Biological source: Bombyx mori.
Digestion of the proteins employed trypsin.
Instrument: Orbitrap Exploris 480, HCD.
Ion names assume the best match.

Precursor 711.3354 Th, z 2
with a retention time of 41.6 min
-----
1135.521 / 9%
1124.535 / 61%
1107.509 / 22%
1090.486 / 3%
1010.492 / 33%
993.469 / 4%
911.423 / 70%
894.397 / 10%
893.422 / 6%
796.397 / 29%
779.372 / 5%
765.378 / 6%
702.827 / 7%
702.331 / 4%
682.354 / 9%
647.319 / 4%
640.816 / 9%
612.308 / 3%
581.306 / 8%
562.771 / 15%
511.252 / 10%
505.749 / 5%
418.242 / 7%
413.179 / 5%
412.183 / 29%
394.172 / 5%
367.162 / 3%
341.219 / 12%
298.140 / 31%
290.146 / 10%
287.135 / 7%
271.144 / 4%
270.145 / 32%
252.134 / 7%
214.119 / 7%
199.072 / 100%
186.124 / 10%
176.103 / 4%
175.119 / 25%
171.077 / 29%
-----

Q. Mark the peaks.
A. y1 +R at 175.12 | y2 +D at 290.15 | y3 +K at 418.24 | y4 +Y at 581.31 | y5 +T at 682.35 | y6 +N at 796.40 | y7 +D at 911.42 | y8 +V at 1010.49 | y8^2+ at 505.75 | y9 +N at 1124.54 | y9^2+ at 562.77 | y10^2+ +V at 612.31 | y11^2+ +G at 640.82 | b2 +(+26)-DG at 199.07 | b3 +V at 298.14 | b4 +N at 412.18 | b5 +V at 511.25 | y6-17 at 779.37 | y7-17 at 894.40 | y8-17 at 993.47 | y9-17 at 1107.51 | b4-18 at 394.17 | a2 at 171.08 | a3 at 270.15 | p-18^2+ at 702.33 | p-17^2+ at 702.83 | internal VN-28 at 186.12 | internal VN at 214.12

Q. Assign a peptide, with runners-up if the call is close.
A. (+26)-DGVNVDNTYKDR
Reliability: probable, 90%

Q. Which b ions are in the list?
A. b2, b3, b4 and b5.